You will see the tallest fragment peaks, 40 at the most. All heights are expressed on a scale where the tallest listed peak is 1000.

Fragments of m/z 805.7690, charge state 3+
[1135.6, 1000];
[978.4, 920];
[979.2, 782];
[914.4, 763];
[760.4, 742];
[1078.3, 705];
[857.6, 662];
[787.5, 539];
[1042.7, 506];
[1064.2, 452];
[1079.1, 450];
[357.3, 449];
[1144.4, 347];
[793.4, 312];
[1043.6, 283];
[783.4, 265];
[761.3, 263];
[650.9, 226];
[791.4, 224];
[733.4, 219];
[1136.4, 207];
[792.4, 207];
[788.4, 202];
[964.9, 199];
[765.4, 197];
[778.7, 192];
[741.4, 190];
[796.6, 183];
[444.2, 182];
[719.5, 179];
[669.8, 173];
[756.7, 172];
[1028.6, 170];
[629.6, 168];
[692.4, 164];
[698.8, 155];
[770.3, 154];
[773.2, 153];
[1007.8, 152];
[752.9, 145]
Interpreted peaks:
m/z 444.2: b8^2+
m/z 650.9: b11^2+
m/z 765.4: y13^2+
m/z 783.4: b7-17
m/z 857.6: b15^2+
m/z 914.4: b16^2+
m/z 978.4: b17^2+
m/z 1007.8: y17^2+
m/z 1042.7: b18^2+
m/z 1078.3: b19^2+
m/z 1135.6: b20^2+
First choice: VSNTLRESREQATQIIEQANK (confidence 0.99)
Mods: none; Monoisotopic mass: 2414.2514 Da; Matched intensity: 41%; Bonds covered: 9 of 20; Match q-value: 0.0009; Precursor neutral mass: 2414.285 Da

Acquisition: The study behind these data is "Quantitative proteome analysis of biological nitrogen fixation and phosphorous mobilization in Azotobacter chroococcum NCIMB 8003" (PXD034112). Sample conditions: organism: Azotobacter chroococcum; strain: NCIMB 8003; material: cells. Cleavage enzyme: trypsin. Spectra from Orbitrap Fusion, fragmentation method CID. Fragment tolerance: 0.5 m/z.